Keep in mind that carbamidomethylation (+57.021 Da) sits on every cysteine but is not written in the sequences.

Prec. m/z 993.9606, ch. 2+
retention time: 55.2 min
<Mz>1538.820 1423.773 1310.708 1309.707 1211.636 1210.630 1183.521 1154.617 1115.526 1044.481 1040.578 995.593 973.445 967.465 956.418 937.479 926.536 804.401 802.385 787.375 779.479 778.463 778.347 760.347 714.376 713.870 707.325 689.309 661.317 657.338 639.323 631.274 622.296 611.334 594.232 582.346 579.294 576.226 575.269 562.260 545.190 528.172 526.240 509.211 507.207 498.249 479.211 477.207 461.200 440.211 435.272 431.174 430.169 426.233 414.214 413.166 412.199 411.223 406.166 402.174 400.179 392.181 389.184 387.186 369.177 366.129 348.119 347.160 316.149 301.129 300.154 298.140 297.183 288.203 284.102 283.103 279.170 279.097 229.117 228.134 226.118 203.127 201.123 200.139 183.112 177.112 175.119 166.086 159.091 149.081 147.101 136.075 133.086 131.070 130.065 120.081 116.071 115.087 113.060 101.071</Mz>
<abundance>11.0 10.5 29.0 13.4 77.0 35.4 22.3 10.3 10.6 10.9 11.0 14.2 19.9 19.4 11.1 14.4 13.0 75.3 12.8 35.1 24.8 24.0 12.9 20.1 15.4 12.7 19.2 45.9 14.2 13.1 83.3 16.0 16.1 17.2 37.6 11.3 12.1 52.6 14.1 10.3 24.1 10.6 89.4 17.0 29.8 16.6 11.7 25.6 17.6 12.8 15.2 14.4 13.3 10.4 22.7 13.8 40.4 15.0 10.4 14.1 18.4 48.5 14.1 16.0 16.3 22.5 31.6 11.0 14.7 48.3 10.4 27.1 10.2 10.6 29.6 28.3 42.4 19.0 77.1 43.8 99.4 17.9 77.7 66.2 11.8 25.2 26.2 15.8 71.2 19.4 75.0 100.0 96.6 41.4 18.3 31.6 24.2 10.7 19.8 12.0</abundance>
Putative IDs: {"DLYDSIAAGNYPQWNLF": "near certain, 99%"}
Modifications: none | Formula: C93H127N21O28 | Precursor error: -4.7 ppm | Cleavages seen: 9 of 16 | Precursor neutral mass: 1985.907 Da
Ion assignments: 136.08: imm(Y); 526.24: internal PQWN; 639.32: internal PQWNL; 201.12: a2; 229.12: b2; 804.40: y6; 159.09: imm(W); 576.23: b5-H2O; 392.18: b3; 689.31: b6-H2O; 279.17: y2; 412.20: internal PQW; 787.38: y6-NH3; 120.08: imm(F); 348.12: internal YDS-H2O; 507.21: b4; 298.14: internal DSI-H2O; 414.21: internal WNL; 366.13: internal YDS; 1183.52: b11; 760.35: b7-H2O; 967.47: y7; 707.33: b6; 387.19: internal DSIA; 166.09: y1; 316.15: internal DSI; 389.18: internal YPQ; 579.29: y4; 101.07: imm(Q); 479.21: a4; 562.26: y4-NH3

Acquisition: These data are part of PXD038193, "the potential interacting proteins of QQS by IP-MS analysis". Sampled organism(s): Arabidopsis thaliana. Recorded for this sample: material: anthers; time: flower stage 12-15; genotype: wild type; extract: anti-FLAG immunoprecipitation. Digested with trypsin. Spectra were acquired by HCD fragmentation; the instrument was LTQ.